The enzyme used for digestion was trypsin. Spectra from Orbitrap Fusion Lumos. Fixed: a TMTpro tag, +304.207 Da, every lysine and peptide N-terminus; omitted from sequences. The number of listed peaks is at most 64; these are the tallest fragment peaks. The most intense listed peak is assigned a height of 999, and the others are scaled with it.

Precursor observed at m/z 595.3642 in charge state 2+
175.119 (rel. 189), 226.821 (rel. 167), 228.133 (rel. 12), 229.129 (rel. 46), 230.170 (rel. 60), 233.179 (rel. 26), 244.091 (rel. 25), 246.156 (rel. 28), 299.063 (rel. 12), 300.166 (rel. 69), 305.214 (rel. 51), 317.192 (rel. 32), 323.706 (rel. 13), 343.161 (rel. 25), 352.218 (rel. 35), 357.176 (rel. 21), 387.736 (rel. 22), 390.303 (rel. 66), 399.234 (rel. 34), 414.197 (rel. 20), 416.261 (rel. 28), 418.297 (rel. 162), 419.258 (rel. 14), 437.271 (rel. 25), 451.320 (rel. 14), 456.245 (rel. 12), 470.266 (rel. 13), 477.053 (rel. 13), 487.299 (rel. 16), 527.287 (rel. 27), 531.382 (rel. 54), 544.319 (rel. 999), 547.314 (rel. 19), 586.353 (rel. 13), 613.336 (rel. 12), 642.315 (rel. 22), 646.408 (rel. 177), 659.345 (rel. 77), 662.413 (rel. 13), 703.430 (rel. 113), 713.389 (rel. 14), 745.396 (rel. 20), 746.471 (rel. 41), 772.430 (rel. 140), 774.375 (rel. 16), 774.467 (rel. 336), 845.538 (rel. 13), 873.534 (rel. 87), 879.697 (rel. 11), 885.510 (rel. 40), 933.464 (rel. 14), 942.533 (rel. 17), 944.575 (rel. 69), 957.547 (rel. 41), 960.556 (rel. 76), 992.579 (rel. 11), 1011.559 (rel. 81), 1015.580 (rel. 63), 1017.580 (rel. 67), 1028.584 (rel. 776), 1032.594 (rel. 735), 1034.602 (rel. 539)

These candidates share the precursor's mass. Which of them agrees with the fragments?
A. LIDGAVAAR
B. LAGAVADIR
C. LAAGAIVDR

A
Ion types: b and y; matched: 15 for A, 3 for B and 3 for C.

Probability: 99%
Explained peaks:
175.119 y(1)
228.133 internal GAV
229.129 y(2)-NH3
244.091 internal DGA
246.156 y(2)
300.166 y(3)-NH3
305.214 cleaved tag
317.192 y(3)
343.161 internal DGAV
357.176 internal IDGA
390.303 a(1)
399.234 y(4)-NH3
416.261 y(4)
418.297 b(1)
470.266 y(5)-NH3
487.299 y(5)
527.287 y(6)-NH3
531.382 b(2)
544.319 y(6)
586.353 precursor-H2O++
642.315 y(7)-NH3
646.408 b(3)
659.345 y(7)
703.430 b(4)
746.471 a(5)
772.430 y(8)
774.467 b(5)
845.538 a(6)
873.534 b(6)
944.575 b(7)